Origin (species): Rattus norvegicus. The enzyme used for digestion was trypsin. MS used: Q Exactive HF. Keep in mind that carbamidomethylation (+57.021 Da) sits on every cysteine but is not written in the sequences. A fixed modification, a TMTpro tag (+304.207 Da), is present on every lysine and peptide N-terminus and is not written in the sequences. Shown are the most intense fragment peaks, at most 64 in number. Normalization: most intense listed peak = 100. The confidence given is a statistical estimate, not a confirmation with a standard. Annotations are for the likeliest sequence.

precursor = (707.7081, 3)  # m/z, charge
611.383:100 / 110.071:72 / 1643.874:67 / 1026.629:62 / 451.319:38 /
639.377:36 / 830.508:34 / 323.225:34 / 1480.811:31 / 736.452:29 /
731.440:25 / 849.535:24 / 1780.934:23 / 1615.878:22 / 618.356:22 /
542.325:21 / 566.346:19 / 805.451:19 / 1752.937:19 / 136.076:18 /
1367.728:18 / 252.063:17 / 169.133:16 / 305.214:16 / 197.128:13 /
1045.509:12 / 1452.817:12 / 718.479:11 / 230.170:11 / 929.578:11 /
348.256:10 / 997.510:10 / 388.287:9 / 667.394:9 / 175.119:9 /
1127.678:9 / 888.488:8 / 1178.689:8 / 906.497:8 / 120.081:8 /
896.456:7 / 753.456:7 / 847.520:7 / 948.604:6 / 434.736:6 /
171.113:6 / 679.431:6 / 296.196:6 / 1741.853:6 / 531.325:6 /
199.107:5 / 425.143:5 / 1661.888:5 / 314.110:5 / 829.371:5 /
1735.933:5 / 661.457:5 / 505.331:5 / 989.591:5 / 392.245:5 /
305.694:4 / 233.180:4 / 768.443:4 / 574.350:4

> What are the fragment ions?
175.119 y1+ +R
531.325 y5+
618.356 y6+ +S
731.440 y7+ +L
830.508 y8+ +V
929.578 y9+ +V
1026.629 y10+ +P
1127.678 y11+ +T
1367.728 y13-NH3+
542.325 b3-H3PO4+
639.377 b4-H3PO4+
896.456 b6-H3PO4+
997.510 b7-H3PO4+
296.196 internal PVV
305.214 cleaved tag

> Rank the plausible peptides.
{"PAS[Phospho]PPCTPVVLSATIAR": 0.99}

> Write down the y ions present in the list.
y1, y5, y6, y7, y8, y9, y10 and y11.

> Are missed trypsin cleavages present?
The peptide contains none.

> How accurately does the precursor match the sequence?
The calculated m/z equals 707.7081; accordingly, the error equals 0.0 ppm.